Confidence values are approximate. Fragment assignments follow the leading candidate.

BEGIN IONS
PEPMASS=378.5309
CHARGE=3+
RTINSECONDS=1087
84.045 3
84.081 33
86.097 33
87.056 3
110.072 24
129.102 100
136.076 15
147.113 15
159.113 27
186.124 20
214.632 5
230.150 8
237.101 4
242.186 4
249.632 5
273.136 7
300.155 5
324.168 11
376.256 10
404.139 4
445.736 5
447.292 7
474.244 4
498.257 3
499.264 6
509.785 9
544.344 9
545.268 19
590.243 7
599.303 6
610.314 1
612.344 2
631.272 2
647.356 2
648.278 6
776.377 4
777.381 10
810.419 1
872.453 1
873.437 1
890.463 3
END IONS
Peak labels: immonium K-17 = 84.08; immonium H = 110.07; y(1)-18 = 129.10; immonium Y = 136.08; y(1) = 147.11; a(2) = 159.11; b(3) = 324.17; y(3) = 376.26; internal HYC = 404.14; y(4) = 447.29; y(8)^2 = 474.24; y(5) = 544.34; b(5) = 590.24; y(6) = 647.36; y(7) = 810.42
Candidate sequences:
1) SVHYCPATKK, probability 99%
Modifications: none; Chemical formula: C50H80N14O14S; Theoretical neutral mass: 1132.5699 Da; Mass error: +0.8 ppm; Explained intensity: 61%; From protein: DNA replication licensing factor MCM3 (Mcm3, P25206); Protein's organism: Mus musculus; Order taken from the database: S1-V2, T8-K9

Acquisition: Source species: Mus musculus. The sample: material: nuclear extract; extract: GFP-trap immunoprecipitate. The protease used was trypsin. Which instrument and fragmentation? Q Exactive HF-X and HCD.